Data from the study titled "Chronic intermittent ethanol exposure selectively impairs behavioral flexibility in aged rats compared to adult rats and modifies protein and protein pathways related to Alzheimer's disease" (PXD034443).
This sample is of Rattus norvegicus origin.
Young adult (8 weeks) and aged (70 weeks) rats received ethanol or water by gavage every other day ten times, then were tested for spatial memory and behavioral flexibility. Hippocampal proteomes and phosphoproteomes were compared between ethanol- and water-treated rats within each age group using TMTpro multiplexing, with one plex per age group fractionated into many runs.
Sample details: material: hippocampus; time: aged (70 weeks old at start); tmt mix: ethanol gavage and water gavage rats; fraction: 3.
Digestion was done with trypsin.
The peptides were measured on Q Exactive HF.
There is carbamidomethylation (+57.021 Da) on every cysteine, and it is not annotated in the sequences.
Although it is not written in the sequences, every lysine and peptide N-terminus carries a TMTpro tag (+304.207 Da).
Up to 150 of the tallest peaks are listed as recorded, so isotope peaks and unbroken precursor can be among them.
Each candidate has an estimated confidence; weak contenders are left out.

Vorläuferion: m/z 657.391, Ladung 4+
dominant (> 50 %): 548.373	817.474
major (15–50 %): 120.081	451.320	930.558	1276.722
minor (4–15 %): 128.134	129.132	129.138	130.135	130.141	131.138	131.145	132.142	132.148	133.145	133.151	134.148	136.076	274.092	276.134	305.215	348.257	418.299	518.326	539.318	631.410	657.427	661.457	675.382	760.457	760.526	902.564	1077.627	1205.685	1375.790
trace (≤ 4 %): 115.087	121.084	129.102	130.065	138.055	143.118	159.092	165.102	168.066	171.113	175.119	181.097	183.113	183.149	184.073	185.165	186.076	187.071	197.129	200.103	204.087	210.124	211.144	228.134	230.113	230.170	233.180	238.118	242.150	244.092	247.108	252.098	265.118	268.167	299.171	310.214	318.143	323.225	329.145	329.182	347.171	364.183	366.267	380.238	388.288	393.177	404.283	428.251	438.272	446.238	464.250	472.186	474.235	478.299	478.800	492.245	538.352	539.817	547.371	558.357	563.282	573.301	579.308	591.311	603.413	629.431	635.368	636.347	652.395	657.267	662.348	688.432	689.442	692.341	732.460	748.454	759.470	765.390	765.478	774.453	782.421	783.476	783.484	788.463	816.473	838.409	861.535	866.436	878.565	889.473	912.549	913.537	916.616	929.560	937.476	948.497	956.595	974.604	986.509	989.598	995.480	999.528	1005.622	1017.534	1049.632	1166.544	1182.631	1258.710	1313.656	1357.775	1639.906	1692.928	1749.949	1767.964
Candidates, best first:
  VNLEGIFQAVYTAGVVLPK	confident, 99%
Mods: only the fixed ones; Monoisotopic mass: 2625.5391 Da; Explained intensity: 76%; Source protein: Glycylpeptide N-tetradecanoyltransferase (Nmt2, A0A8I5ZLL5); Residues: 304-322; Measured neutral mass: 2625.535 Da; Stretches of unproven order: Y11-T12
Assignments: imm F at 120.081, imm F M+1 at 121.084, reporter ion at 128.134, reporter ion at 129.132, reporter ion at 129.138, reporter ion at 130.135, reporter ion at 130.141, reporter ion at 131.138, reporter ion at 131.145, reporter ion at 132.142, reporter ion at 132.148, reporter ion at 133.145, reporter ion at 133.151, reporter ion at 134.148, imm Y at 136.076, int. GI-CO at 143.118, int. GI at 171.113, int. LP-CO at 183.149, int. EG at 187.071, int. QA at 200.103, int. LP at 211.144, int. NL at 228.134, int. TAG at 230.113, int. YT-H2O at 247.108, int. YT at 265.118, int. FQ at 276.134, int. QAV at 299.171, intact tag at 305.215, int. VLP at 310.214, int. TAGV at 329.182, int. FQA at 347.171, int. YTAG at 393.177, b1 at 404.283, int. GIFQ at 446.238, y1 at 451.320, b2 at 518.326, y2 at 548.373, a3 at 603.413, b3 at 631.410, y3 at 661.457, a4 at 732.460, b4 at 760.457, y4 at 760.526, b5 at 817.474, a6 at 902.564, b6-H2O at 912.549, b6-NH3 at 913.537, y6 at 916.616, b6 at 930.558, a7 at 1049.632, b7 at 1077.627, b8 at 1205.685, b9-H2O at 1258.710, b9 at 1276.722, b10-H2O at 1357.775, b10 at 1375.790, b12 at 1639.906, b13-H2O at 1692.928, b14-H2O at 1749.949, b14 at 1767.964